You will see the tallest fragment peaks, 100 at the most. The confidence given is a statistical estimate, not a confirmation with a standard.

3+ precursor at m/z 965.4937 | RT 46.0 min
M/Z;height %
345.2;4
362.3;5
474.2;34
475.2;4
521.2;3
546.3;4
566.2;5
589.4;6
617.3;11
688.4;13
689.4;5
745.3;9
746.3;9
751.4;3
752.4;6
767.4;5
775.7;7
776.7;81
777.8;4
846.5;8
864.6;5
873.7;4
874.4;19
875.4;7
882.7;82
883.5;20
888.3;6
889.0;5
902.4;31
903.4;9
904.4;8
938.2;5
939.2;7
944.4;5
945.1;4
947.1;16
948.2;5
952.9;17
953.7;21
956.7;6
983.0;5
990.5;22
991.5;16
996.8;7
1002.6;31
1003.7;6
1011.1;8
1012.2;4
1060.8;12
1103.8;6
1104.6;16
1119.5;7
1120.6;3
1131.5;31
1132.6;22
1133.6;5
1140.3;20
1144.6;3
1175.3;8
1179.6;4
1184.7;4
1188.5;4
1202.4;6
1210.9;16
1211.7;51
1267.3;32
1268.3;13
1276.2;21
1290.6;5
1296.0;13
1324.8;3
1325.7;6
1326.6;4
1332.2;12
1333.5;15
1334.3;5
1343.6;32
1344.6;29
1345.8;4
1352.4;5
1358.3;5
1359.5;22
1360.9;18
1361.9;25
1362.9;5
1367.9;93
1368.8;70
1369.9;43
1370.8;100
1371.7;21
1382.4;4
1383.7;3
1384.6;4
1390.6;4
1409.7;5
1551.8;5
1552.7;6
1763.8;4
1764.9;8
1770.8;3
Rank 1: (+304.21)-GPSAAGEQEPDK(+304.21)ESGASVDEVAR, 0.99
Chemical formula: C108[13C]14H198N30[15N]4O46
Monoisotopic mass: 2893.4551 Da
Precursor mass error: +1.5 ppm
Intensity explained: 42%
From protein: Methionine aminopeptidase 2 (METAP2, P50579)
Location: 47-69
Neutral mass: 2893.459 Da
What each peak is:
882.7 → y14++
776.7 → y12++
474.2 → y4
1267.3 → y22++
1343.6 → b11
1131.5 → b9
1002.6 → b8
1344.6 → b11 13C
1132.6 → b9 13C
990.5 → y10
874.4 → b7
1360.9 → b22++
952.9 → b13++
991.5 → y10 13C
947.1 → y15++
1210.9 → b19++
688.4 → y6 or b5
1060.8 → b16++
617.3 → b4
745.3 → b6
903.4 → y9
1011.1 → y16++
1175.3 → y20++
1119.5 → y11
875.4 → b7 13C
1003.7 → b8 13C
1552.7 → y12 13C
1551.8 → y12
362.3 → b1
767.4 → y12-H2O++
475.2 → y4 13C
546.3 → b3
345.2 → y3
1144.6 → b18-H2O++
1120.6 → y11 13C

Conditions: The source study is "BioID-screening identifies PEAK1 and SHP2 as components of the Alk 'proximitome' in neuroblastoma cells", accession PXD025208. Sample from Homo sapiens. Sample details: strain: neuroblastoma cell line expressing inducible ALK-BirA*; material: cells; extract: streptavidin pull-down of biotinylated proteins. Enzyme used for proteolysis: trypsin. These are CID spectra acquired on Orbitrap Fusion Lumos. The fragment scans are low resolution (about ±0.5 m/z).